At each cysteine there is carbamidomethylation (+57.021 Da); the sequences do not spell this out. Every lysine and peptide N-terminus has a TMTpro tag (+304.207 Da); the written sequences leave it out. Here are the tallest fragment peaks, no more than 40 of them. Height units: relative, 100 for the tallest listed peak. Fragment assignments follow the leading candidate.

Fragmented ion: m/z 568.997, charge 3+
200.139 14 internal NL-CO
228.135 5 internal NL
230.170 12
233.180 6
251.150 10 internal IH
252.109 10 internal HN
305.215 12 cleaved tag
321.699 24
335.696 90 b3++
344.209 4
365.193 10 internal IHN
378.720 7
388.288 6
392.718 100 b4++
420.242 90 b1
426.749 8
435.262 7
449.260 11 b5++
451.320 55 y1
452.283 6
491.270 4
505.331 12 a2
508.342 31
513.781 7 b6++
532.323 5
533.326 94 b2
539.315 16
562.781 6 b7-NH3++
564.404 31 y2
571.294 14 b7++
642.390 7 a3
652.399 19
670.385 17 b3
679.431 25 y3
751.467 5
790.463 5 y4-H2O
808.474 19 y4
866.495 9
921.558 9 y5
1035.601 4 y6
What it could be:
- DIHNLEDIK - 99%
Elemental formula: C63[13C]14H127N15[15N]4O23
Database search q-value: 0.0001
Measured neutral mass: 1703.969 Da

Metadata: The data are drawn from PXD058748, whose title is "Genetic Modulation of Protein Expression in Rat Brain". Organism of origin: Rattus norvegicus. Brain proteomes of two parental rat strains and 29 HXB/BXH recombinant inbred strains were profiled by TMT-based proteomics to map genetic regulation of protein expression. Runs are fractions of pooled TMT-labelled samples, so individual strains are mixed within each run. Conditions of this sample: material: whole brain. Proteins were subjected to digestion with trypsin. MS/MS on Orbitrap Fusion, fragmentation by HCD.